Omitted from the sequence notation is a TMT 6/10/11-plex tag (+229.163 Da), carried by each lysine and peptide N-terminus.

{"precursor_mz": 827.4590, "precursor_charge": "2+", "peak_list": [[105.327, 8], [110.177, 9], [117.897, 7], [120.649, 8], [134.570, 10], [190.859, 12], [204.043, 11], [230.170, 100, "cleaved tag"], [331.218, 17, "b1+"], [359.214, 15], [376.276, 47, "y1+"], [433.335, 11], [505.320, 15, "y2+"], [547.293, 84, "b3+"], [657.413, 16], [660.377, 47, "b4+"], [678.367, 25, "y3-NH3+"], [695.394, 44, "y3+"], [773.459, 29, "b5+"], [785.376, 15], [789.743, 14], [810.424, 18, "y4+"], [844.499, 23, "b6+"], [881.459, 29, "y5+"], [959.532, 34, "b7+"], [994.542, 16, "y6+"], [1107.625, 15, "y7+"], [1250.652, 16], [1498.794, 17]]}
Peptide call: TTDLLADW[+3.9949]EK
Match confidence: 90%
Theoretical neutral mass: 1652.9027 Da | Precursor error: +0.5 ppm | Matched intensity: 76% | Source protein: Cytoplasmic dynein 1 heavy chain 1 (DYNC1H1, A0A8C0S0J3) | Location: 1254-1263 | Taxon: Canis lupus | Stretches of unproven order: T2-D3

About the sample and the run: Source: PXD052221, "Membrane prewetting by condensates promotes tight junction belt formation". The sample analysed here came from Canis lupus familiaris. Sample conditions: strain: MDCK-II. Digestion protease: trypsin. Data were collected on Orbitrap Fusion Lumos.